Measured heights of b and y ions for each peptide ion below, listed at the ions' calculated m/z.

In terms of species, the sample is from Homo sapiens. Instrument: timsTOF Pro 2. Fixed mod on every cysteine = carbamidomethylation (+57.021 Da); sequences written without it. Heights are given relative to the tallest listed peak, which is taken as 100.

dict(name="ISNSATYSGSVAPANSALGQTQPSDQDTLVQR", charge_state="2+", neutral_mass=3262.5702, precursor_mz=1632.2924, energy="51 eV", ions=[
    (1691.823, 71, "b18"),
    (1286.634, 38, "y11"),
    (1158.575, 24, "y10"),
    (1138.537, 21, "b12"),
    (1067.500, 100, "b11"),
    (737.346, 36, "b7"),
    (731.405, 38, "y6")
])

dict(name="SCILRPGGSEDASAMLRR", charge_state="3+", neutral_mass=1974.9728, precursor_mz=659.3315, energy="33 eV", ions=[
    (1346.648, 50, "y13"),
    (1330.606, 25, "b13"),
    (1249.595, 10, "y12"),
    (1243.574, 20, "b12"),
    (1172.536, 31, "b11"),
    (1057.510, 28, "b10"),
    (1048.520, 56, "y9"),
    (919.478, 33, "y8"),
    (901.438, 23, "b17^2"),
    (808.420, 10, "y15^2"),
    (804.451, 29, "y7"),
    (784.413, 9, "b7"),
    (751.878, 67, "y14^2"),
    (733.414, 20, "y6"),
    (727.392, 23, "b6"),
    (673.828, 24, "y13^2"),
    (665.806, 46, "b13^2"),
    (646.382, 19, "y5"),
    (630.339, 68, "b5"),
    (625.301, 10, "y12^2"),
    (622.290, 42, "b12^2"),
    (596.791, 52, "y11^2"),
    (575.345, 25, "y4"),
    (474.238, 45, "b4"),
    (460.243, 71, "y8^2"),
    (444.304, 52, "y3"),
    (402.729, 68, "y7^2"),
    (367.211, 86, "y6^2"),
    (361.154, 31, "b3"),
    (331.220, 100, "y2"),
    (323.694, 52, "y5^2"),
    (248.070, 38, "b2")
])

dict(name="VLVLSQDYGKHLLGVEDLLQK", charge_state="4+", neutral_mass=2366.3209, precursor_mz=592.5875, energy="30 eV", ions=[
    (1028.557, 38, "y18^2"),
    (901.499, 16, "y8"),
    (844.477, 46, "y7"),
    (806.956, 85, "y14^2"),
    (762.433, 92, "b14^2"),
    (733.922, 71, "b13^2"),
    (725.425, 82, "y13^2"),
    (616.366, 82, "y5"),
    (501.340, 18, "y4"),
    (451.253, 93, "y8^2"),
    (275.171, 38, "y2"),
    (213.160, 100, "b2")
])

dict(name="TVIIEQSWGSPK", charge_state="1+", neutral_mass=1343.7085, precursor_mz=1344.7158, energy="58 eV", ions=[
    (1144.600, 49, "y10"),
    (1101.557, 29, "b10"),
    (1031.516, 58, "y9"),
    (1014.525, 79, "b9"),
    (957.504, 28, "b8"),
    (918.432, 37, "y8"),
    (789.389, 14, "y7"),
    (771.425, 64, "b7"),
    (684.393, 45, "b6"),
    (661.330, 80, "y6"),
    (574.298, 61, "y5"),
    (556.334, 74, "b5"),
    (427.292, 62, "b4"),
    (388.219, 100, "y4"),
    (331.198, 18, "y3")
])

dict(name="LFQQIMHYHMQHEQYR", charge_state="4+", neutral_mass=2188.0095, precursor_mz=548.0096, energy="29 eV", ions=[
    (1291.564, 17, "y9"),
    (1128.500, 57, "y8"),
    (991.441, 30, "y7"),
    (860.401, 36, "y6"),
    (780.335, 12, "y11^2"),
    (761.401, 36, "b6"),
    (732.342, 100, "y5"),
    (714.815, 40, "y10^2"),
    (646.285, 64, "y9^2"),
    (595.283, 64, "y4"),
    (564.754, 57, "y8^2"),
    (531.266, 44, "b8^2"),
    (517.277, 15, "b4"),
    (496.224, 51, "y7^2"),
    (466.241, 55, "y3"),
    (366.675, 56, "y5^2"),
    (261.160, 24, "b2")
])

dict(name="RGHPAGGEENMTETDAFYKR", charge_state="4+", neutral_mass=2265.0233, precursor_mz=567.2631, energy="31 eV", ions=[
    (1136.490, 37, "b11"),
    (1130.548, 38, "y9"),
    (1029.500, 84, "y8"),
    (1005.450, 30, "b10"),
    (900.457, 22, "y7"),
    (891.407, 24, "b9"),
    (799.410, 26, "y6"),
    (762.364, 49, "b8"),
    (684.383, 78, "y5"),
    (633.322, 49, "b7"),
    (619.273, 71, "b12^2"),
    (613.346, 65, "y4"),
    (576.300, 41, "b6"),
    (568.749, 100, "b11^2"),
    (519.279, 36, "b5"),
    (503.228, 79, "b10^2"),
    (466.277, 11, "y3"),
    (448.242, 27, "b4"),
    (446.207, 57, "b9^2"),
    (381.686, 22, "b8^2"),
    (351.189, 52, "b3"),
    (342.695, 43, "y5^2"),
    (317.164, 54, "b7^2"),
    (307.176, 64, "y4^2"),
    (303.214, 12, "y2")
])

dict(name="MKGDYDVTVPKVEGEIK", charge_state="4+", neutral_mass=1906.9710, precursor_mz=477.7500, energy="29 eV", ions=[
    (899.520, 40, "y8"),
    (802.467, 13, "y7"),
    (710.281, 21, "b6"),
    (674.372, 40, "y6"),
    (657.369, 21, "y12^2"),
    (595.254, 62, "b5"),
    (575.304, 100, "y5"),
    (499.798, 10, "y9^2"),
    (450.263, 80, "y8^2"),
    (446.261, 21, "y4"),
    (432.191, 35, "b4"),
    (401.737, 41, "y7^2"),
    (389.239, 10, "y3"),
    (260.197, 30, "y2"),
    (260.143, 21, "b2")
])

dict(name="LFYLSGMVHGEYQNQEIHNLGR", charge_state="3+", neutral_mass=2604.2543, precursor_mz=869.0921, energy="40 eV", ions=[
    (1371.676, 6, "y11"),
    (1216.079, 57, "b21^2"),
    (1208.613, 19, "y10"),
    (1173.058, 31, "y20^2"),
    (1091.526, 8, "y19^2"),
    (1080.554, 14, "y9"),
    (1034.984, 7, "y18^2"),
    (991.469, 24, "y17^2"),
    (966.512, 15, "y8"),
    (962.958, 23, "y16^2"),
    (884.412, 6, "b15^2"),
    (847.903, 100, "y14^2"),
    (838.453, 6, "y7"),
    (812.401, 15, "b7"),
    (763.361, 22, "b13^2"),
    (709.410, 49, "y6"),
    (686.342, 14, "y11^2"),
    (596.326, 24, "y5"),
    (540.781, 25, "y9^2"),
    (537.307, 45, "b4"),
    (483.759, 22, "y8^2"),
    (459.267, 36, "y4"),
    (424.223, 21, "b3"),
    (355.209, 20, "y6^2"),
    (345.224, 6, "y3"),
    (298.667, 26, "y5^2"),
    (261.160, 37, "b2")
])

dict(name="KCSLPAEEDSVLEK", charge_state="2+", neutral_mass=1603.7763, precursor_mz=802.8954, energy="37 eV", ions=[
    (1476.689, 46, "y13"),
    (1458.678, 25, "b13"),
    (1329.635, 52, "b12"),
    (1316.658, 16, "y12"),
    (1229.626, 11, "y11"),
    (1216.551, 26, "b11"),
    (1117.483, 37, "b10"),
    (1116.542, 57, "y10"),
    (1030.451, 31, "b9"),
    (1019.489, 29, "y9"),
    (948.452, 37, "y8"),
    (819.409, 57, "y7"),
    (786.381, 53, "b7"),
    (690.367, 25, "y6"),
    (657.339, 96, "b6"),
    (575.340, 46, "y5"),
    (489.249, 99, "b4"),
    (389.239, 97, "y3"),
    (376.165, 58, "b3"),
    (289.133, 82, "b2"),
    (276.155, 100, "y2")
])

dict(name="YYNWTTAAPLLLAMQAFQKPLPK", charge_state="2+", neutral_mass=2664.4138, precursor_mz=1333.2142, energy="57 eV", ions=[
    (1695.003, 93, "y15"),
    (1484.866, 41, "y13"),
    (1371.782, 85, "y12"),
    (971.426, 100, "b8"),
    (829.352, 41, "b6"),
    (582.397, 44, "y5")
])

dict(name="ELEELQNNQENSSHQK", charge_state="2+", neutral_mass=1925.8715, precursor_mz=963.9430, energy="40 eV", ions=[
    (1428.624, 81, "b12"),
    (1426.667, 23, "y12"),
    (1227.549, 27, "b10"),
    (1185.524, 40, "y10"),
    (1071.481, 11, "y9"),
    (957.438, 25, "y8"),
    (829.380, 24, "y7"),
    (742.362, 31, "b6"),
    (614.303, 28, "b5"),
    (586.294, 80, "y5"),
    (501.219, 100, "b4"),
    (499.262, 68, "y4"),
    (372.177, 73, "b3")
])

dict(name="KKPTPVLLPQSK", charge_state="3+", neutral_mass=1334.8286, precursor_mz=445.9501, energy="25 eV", ions=[
    (881.545, 17, "y8"),
    (764.503, 43, "b7"),
    (685.424, 49, "y6"),
    (651.419, 9, "b6"),
    (572.340, 73, "y5"),
    (459.256, 100, "y4")
])